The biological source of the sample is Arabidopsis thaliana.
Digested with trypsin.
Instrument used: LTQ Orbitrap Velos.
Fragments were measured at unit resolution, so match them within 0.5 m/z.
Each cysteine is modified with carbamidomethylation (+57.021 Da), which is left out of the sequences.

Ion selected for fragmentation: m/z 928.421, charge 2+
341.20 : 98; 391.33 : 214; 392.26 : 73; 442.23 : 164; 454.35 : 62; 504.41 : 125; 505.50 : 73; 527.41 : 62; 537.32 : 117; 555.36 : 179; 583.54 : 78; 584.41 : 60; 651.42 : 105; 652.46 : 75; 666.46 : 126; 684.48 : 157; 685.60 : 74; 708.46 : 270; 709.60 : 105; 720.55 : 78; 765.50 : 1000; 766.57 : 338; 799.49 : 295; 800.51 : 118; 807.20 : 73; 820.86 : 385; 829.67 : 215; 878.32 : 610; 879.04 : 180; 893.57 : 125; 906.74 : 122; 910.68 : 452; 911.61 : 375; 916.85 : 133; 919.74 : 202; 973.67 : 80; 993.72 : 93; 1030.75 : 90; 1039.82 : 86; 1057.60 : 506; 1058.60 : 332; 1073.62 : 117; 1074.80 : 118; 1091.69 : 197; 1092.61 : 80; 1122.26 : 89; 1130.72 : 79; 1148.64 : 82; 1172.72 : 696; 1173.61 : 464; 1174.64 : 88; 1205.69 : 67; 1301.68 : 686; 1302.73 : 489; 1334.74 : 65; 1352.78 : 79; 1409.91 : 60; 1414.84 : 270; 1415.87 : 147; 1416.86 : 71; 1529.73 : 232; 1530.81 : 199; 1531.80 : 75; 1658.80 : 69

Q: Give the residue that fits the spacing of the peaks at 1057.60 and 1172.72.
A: The difference is 115.12, which corresponds to aspartate (D), residue mass 115.03.

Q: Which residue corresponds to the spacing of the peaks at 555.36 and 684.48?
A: A residue mass of 129.04, that of glutamate (E), matches the observed gap of 129.12.

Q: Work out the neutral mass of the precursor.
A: 1854.827 Da; that is (m/z − 1.00728) times 2.

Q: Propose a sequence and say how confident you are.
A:
1) TPQDLEDEYGGFLSER [99%]

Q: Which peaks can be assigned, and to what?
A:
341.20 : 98 [n/a]; 391.33 : 214 [y3]; 392.26 : 73 [y3 isotope]; 442.23 : 164 [b4]; 454.35 : 62 [n/a]; 504.41 : 125 [y4]; 505.50 : 73 [n/a]; 527.41 : 62 [a5]; 537.32 : 117 [b5-H2O]; 555.36 : 179 [b5]; 583.54 : 78 [n/a]; 584.41 : 60 [n/a]; 651.42 : 105 [y5]; 652.46 : 75 [n/a]; 666.46 : 126 [b6-H2O]; 684.48 : 157 [b6]; 685.60 : 74 [b6 isotope]; 708.46 : 270 [y6]; 709.60 : 105 [y6 isotope]; 720.55 : 78 [n/a]; 765.50 : 1000 [y7]; 766.57 : 338 [y7 isotope]; 799.49 : 295 [b7]; 800.51 : 118 [b7 isotope]; 807.20 : 73 [n/a]; 820.86 : 385 [n/a]; 829.67 : 215 [y14^2]; 878.32 : 610 [y15^2]; 879.04 : 180 [n/a]; 893.57 : 125 [n/a]; 906.74 : 122 [n/a]; 910.68 : 452 [n/a]; 911.61 : 375 [n/a]; 916.85 : 133 [n/a]; 919.74 : 202 [p-H2O^2]; 973.67 : 80 [n/a]; 993.72 : 93 [n/a]; 1030.75 : 90 [n/a]; 1039.82 : 86 [n/a]; 1057.60 : 506 [y9]; 1058.60 : 332 [y9 isotope]; 1073.62 : 117 [b9-H2O]; 1074.80 : 118 [n/a]; 1091.69 : 197 [b9]; 1092.61 : 80 [b9 isotope]; 1122.26 : 89 [n/a]; 1130.72 : 79 [b10-H2O]; 1148.64 : 82 [b10]; 1172.72 : 696 [y10]; 1173.61 : 464 [y10 isotope]; 1174.64 : 88 [n/a]; 1205.69 : 67 [b11]; 1301.68 : 686 [y11]; 1302.73 : 489 [y11 isotope]; 1334.74 : 65 [b12-H2O]; 1352.78 : 79 [b12]; 1409.91 : 60 [n/a]; 1414.84 : 270 [y12]; 1415.87 : 147 [y12 isotope]; 1416.86 : 71 [n/a]; 1529.73 : 232 [y13]; 1530.81 : 199 [y13 isotope]; 1531.80 : 75 [n/a]; 1658.80 : 69 [n/a]